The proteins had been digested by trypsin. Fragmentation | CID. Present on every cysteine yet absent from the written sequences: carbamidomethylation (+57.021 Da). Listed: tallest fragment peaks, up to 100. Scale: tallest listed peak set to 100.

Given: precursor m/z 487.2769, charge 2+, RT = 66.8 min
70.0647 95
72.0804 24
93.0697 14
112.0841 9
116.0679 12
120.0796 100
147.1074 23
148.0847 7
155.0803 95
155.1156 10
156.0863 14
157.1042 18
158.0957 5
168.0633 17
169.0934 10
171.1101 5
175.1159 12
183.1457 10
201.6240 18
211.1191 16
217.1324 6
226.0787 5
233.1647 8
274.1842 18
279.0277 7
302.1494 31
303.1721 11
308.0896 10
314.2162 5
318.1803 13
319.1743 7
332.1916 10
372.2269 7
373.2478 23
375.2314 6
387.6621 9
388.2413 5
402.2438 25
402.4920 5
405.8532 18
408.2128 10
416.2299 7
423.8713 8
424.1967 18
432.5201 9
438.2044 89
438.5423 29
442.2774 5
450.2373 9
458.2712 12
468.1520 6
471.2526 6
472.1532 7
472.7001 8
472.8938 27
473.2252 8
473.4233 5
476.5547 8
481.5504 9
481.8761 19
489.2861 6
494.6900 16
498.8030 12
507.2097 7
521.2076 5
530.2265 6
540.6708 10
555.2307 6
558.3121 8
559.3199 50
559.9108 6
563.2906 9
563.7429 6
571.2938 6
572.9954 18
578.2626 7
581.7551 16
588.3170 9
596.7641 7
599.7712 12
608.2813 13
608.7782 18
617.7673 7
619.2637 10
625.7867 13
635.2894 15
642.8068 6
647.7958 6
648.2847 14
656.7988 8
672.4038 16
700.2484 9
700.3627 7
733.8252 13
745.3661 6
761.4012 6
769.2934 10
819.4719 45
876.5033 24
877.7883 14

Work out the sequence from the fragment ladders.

The neutral mass of the precursor (m/z 487.2769, 2+) is 972.539 Da.

From the C-terminus, the y series, with water plus one proton (19.018) as its origin:
y1 175.1159: +156.0981 = R
y2 274.1842: +99.0683 = V
y? 559.3199: +285.1357 = possibly E + R, or V + W
y? 672.4038: +113.0839 = L/I
y? 819.4719: +147.0681 = F
y? 876.5033: +57.0314 = G
From the final y ion to the whole peptide (MH+): 97.04 = P

The b ladder begins at 1.007 (a proton) and is read from the N-terminus:
b2 155.0803: +154.0730 = possibly G + P
b3 302.1494: +147.0691 = F
b? 700.3627: +398.2133 = a gap (residues unknown)
Last b ion to MH+ minus water: 255.17 = possibly R + V

These steps get as far as PGFL[285.1357]VR, leaving the gaps open. I and L are not distinguished.

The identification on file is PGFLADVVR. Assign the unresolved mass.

ADV accounts for the 285.1357 gap (calc. 285.132).
The peptide's calculated mass is 972.539 Da.

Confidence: confident, 99%
Peaks accounted for: 70.06 immonium P, 72.08 immonium V, 120.08 immonium F, 155.08 b(2), 175.12 y(1), 274.18 y(2), 302.15 b(3), 318.18 internal GFL, 471.25 y(4)-NH3, 559.32 y(5), 672.40 y(6), 700.36 b(7), 819.47 y(7), 876.50 y(8)